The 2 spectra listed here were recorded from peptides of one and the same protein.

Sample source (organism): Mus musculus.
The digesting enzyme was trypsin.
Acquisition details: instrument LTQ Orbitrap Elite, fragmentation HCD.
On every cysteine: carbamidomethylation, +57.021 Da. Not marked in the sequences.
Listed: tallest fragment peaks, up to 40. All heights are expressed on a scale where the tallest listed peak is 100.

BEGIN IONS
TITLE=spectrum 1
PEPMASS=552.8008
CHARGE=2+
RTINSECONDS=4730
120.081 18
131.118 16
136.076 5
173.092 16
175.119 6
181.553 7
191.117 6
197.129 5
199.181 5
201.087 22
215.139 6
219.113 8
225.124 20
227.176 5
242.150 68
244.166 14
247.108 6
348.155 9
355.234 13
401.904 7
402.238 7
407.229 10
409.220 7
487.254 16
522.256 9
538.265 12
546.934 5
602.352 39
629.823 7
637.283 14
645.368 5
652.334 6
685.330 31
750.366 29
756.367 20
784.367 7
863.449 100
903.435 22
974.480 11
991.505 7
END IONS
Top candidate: IQLLDDYPK
Match probability: 0.99
What each peak is:
- imm(Y), 136.08
- internal-LL-CO, 199.18
- b2-NH3, 225.12
- internal-LL, 227.18
- b2, 242.15
- y2, 244.17
- b3, 355.23
- y3, 407.23
- y8-H2O^2, 487.25
- y4, 522.26
- y5, 637.28
- y6, 750.37
- y7, 863.45
- y8-NH3, 974.48
- y8, 991.51

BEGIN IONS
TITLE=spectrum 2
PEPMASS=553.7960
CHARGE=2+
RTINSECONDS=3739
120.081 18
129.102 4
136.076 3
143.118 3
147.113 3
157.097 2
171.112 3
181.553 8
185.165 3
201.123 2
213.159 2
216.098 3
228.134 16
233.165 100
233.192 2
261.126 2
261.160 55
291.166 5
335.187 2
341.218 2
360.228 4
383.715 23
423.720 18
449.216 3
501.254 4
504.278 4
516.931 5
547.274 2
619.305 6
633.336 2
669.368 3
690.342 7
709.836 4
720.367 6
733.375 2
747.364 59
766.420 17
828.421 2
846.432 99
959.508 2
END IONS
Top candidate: FIVGADNVGSK
Match probability: 0.99
What each peak is:
- imm(F), 120.08
- y1-H2O, 129.10
- y1, 147.11
- internal-VG, 157.10
- internal-IV-CO, 185.17
- internal-IV, 213.16
- internal-VGA, 228.13
- a2, 233.17
- b2, 261.16
- y3, 291.17
- internal-IVGA, 341.22
- b3, 360.23
- y9^2, 423.72
- y5, 504.28
- y6, 619.31
- y7, 690.34
- y8, 747.36
- y9-H2O, 828.42
- y9, 846.43
- y10, 959.51

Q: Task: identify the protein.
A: Large ribosomal subunit protein uL10 (Rplp0, P14869).

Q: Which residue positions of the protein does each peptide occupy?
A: IQLLDDYPK (18-26), FIVGADNVGSK (28-38).

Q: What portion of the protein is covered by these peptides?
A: They cover 20 of 317 residues (6%).